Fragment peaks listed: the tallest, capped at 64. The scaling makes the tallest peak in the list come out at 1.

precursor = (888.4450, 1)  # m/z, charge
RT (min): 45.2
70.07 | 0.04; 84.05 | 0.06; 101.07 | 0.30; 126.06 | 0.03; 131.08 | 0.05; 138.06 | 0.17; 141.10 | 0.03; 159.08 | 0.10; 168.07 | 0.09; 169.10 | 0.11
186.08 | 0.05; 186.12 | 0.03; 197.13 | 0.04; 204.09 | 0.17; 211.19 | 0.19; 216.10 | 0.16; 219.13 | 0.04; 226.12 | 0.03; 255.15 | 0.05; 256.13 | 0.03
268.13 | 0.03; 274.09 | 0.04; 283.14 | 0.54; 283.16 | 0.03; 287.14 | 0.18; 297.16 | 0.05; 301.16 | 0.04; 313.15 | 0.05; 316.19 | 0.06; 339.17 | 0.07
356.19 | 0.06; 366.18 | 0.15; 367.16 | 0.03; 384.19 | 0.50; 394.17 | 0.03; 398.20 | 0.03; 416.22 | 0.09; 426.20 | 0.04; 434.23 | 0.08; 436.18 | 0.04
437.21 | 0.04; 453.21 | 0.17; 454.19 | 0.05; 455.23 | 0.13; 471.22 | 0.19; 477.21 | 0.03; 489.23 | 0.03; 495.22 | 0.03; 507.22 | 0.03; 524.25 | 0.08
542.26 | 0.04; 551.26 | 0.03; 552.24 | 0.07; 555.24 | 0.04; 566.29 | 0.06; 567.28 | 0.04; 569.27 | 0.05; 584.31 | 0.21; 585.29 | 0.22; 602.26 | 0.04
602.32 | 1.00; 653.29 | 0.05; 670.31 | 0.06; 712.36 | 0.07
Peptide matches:
1. SAQPANTSL - firm, 99%
Molecular formula: C36H61N11O15 | Precursor error: +3.2 ppm | Matched intensity: 71% | Source protein: Pumilio homolog 1 (PUM1, Q14671) | Position in protein: 665-673 | Protein's organism: Homo sapiens
Peak labels:
ion	m/z
immonium P	70.07
immonium Q-NH3	84.05
immonium Q	101.07
a2	131.08
internal PA-CO	141.10
b2	159.08
internal PA	169.10
internal NT	216.10
y2	219.13
internal QP	226.12
internal PAN	283.14
b3	287.14
internal AQP	297.16
a4	356.19
b4-H2O	366.18
b4-NH3	367.16
b4	384.19
y4-H2O	416.22
y4	434.23
b5-H2O	437.21
b5	455.23
internal PANTS	471.22
b6-H2O	551.26
b6-NH3	552.24
b6	569.27
y6-H2O	584.31
y6-NH3	585.29
y6	602.32
b7-NH3	653.29
b7	670.31
y7-H2O	712.36

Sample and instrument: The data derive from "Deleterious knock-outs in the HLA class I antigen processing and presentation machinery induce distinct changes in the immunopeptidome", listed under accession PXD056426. Sample: Homo sapiens. Recorded for this sample: strain: HAP1; material: cultured cells; extract: HLA class I immunopeptides (W6/32 immunoprecipitation). These are peptides measured without any protease digest. Instrument used: Q Exactive HF. Fragmentation used: HCD.